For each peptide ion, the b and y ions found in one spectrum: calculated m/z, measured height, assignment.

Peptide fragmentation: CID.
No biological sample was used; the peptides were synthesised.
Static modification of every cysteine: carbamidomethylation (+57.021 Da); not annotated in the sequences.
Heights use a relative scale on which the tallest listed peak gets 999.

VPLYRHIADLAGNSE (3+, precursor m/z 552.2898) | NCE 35
1. 197.128  15 b2
2. 235.092  154 y2
3. 383.722  15 b6++
4. 406.157  31 y4
5. 440.264  92 b7++
6. 475.782  92 b8++
7. 477.194  15 y5
8. 513.746  753 y10++
9. 533.296  123 b9++
10. 590.278  200 y6
11. 625.356  522 b11++
12. 653.867  200 b12++
13. 710.888  907 b13++
14. 729.870  31 y13++
15. 754.404  999 b14++
16. 766.436  31 b6
17. 778.397  31 y14++

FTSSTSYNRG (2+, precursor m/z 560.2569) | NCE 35
1. 232.140  40 y2
2. 249.123  250 b2
3. 336.155  20 b3
4. 346.183  110 y3
5. 349.167  20 y6++
6. 423.187  70 b4
7. 436.199  120 y8++
8. 486.723  300 y9++
9. 509.247  360 y4
10. 522.741  999 b9++
11. 524.235  200 b5
12. 596.279  490 y5
13. 611.267  50 b6
14. 697.326  380 y6
15. 774.330  30 b7
16. 784.358  290 y7
17. 871.390  989 y8
18. 888.373  10 b8
19. 972.438  130 y9

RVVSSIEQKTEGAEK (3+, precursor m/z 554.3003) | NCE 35
1. 256.177  34 b2
2. 276.155  135 y2
3. 317.656  34 y6++
4. 347.193  34 y3
5. 355.245  119 b3
6. 381.703  135 y7++
7. 386.222  85 b7++
8. 404.214  237 y4
9. 442.277  135 b4
10. 445.733  169 y8++
11. 450.251  68 b8++
12. 510.254  203 y9++
13. 514.298  119 b9++
14. 529.309  610 b5
15. 533.257  762 y5
16. 564.822  85 b10++
17. 566.796  68 y10++
18. 610.312  68 y11++
19. 629.344  169 b11++
20. 634.304  914 y6
21. 642.393  728 b6
22. 653.828  119 y12++
23. 657.854  119 b12++
24. 693.373  542 b13++
25. 703.362  102 y13++
26. 752.896  68 y14++
27. 757.894  474 b14++
28. 762.399  372 y7
29. 771.436  999 b7
30. 890.458  119 y8
31. 899.495  491 b8
32. 1019.500  68 y9
33. 1027.589  68 b9

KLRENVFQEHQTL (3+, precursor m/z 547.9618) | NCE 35
1. 233.150  140 y2
2. 314.158  70 y5++
3. 321.190  18 b5++
4. 361.208  70 y3
5. 370.724  175 b6++
6. 444.259  368 b7++
7. 451.722  70 y7++
8. 498.267  999 y4
9. 508.288  70 b8++
10. 527.330  70 b4
11. 572.809  53 b9++
12. 627.310  158 y5
13. 641.373  561 b5
14. 700.849  35 y11++
15. 705.368  666 b11++
16. 740.441  123 b6
17. 755.368  298 y6
18. 757.392  368 y12++
19. 887.510  35 b7
20. 902.437  105 y7

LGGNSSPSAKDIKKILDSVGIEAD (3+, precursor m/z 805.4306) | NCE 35
1. 334.124  40 y3
2. 342.177  30 b4
3. 429.209  20 b5
4. 447.209  10 y4
5. 450.233  10 b10++
6. 504.230  40 y5
7. 507.746  20 b11++
8. 516.241  20 b6
9. 564.288  10 b12++
10. 580.314  10 y11++
11. 603.298  30 y6
12. 613.294  20 b7
13. 628.336  30 b13++
14. 644.361  30 y12++
15. 690.330  130 y7
16. 692.383  100 b14++
17. 700.326  30 b8
18. 700.903  260 y13++
19. 748.925  100 b15++
20. 758.417  10 y14++
21. 771.363  70 b9
22. 857.983  20 y16++
23. 862.981  290 b17++
24. 899.458  80 b10
25. 901.499  50 y17++
26. 906.497  80 b18++
27. 918.441  50 y9
28. 950.025  150 y18++
29. 956.031  490 b19++
30. 984.542  250 b20++
31. 993.541  140 y19++
32. 1014.485  230 b11
33. 1031.526  60 y10
34. 1037.057  150 y20++
35. 1041.084  999 b21++
36. 1094.079  50 y21++
37. 1105.605  420 b22++
38. 1122.589  100 y22++
39. 1127.569  40 b12
40. 1141.124  40 b23++
41. 1151.100  60 y23++
42. 1159.620  30 y11
43. 1255.664  20 b13